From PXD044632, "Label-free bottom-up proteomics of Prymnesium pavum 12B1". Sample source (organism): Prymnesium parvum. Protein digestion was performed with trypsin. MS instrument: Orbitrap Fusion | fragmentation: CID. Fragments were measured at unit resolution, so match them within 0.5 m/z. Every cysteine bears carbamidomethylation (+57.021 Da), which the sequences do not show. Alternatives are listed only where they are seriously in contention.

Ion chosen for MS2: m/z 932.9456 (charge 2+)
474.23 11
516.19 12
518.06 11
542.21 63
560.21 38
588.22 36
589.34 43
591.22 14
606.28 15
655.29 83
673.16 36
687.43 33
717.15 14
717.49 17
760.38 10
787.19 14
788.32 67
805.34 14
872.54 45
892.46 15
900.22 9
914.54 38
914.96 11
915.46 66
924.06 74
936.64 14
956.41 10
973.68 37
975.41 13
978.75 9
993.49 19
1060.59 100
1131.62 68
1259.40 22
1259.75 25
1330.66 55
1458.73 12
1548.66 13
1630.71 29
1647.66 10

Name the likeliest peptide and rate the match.
QMFQAQASTGQNQQVAK
Posterior probability: 0.99

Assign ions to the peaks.
588.22  b_5-18
589.34  b_5-17
606.28  b_5
687.43  y_6
717.49  b_6-17
788.32  b_7-17
805.34  b_7
872.54  y_8
892.46  b_8
924.06  prec-18^2
973.68  y_9
975.41  b_9-18
993.49  b_9
1060.59  y_10
1131.62  y_11
1259.75  y_12
1330.66  y_13
1458.73  y_14
1548.66  b_14
1630.71  b_15-17
1647.66  b_15

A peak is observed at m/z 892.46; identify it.
The m/z 892.46 peak is b_8, meaning the first 8 residues (QMFQAQAS), charge 1+.

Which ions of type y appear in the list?
y6, y8, y9, y10, y11, y12, y13 and y14.

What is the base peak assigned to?
The peak at m/z 1060.59 is assigned to y_10, which represents the last 10 residues (STGQNQQVAK), charge 1+.

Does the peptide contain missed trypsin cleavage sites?
Zero missed sites.